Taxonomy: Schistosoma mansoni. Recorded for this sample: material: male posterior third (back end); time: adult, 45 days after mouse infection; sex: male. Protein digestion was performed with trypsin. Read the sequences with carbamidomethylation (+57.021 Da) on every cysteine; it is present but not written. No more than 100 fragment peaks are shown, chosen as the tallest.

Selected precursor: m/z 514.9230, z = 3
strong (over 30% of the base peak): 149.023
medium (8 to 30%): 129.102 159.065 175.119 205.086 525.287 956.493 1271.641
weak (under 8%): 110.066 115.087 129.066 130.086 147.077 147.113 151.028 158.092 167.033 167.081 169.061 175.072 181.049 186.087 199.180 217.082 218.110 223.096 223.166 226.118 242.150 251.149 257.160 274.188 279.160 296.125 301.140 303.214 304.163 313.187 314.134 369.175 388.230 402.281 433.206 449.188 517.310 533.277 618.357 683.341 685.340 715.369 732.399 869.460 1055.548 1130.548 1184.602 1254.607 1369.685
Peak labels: 175.12 -> y1 +R, 303.21 -> y2 +K, 402.28 -> y3 +V, 517.31 -> y4 +D, 618.36 -> y5 +T, 732.40 -> y6 +N, 869.46 -> y7 +H, 956.49 -> y8 +S, 1184.60 -> y10 +EV, 1271.64 -> y11 +S, 175.07 -> b2 +SS, 158.09 -> y1-NH3, 715.37 -> y6-NH3, 1254.61 -> y11-NH3, 147.08 -> a2, 296.13 -> int(PSE-H2O), 314.13 -> int(PSE)
Best candidate: SSPSEVSHNTDVKR 0.99
Modified residues: none; Elemental formula: C62H103N21O25; Explained intensity: 23%; Cleavages seen: 11 of 13; Neutral mass: 1541.747 Da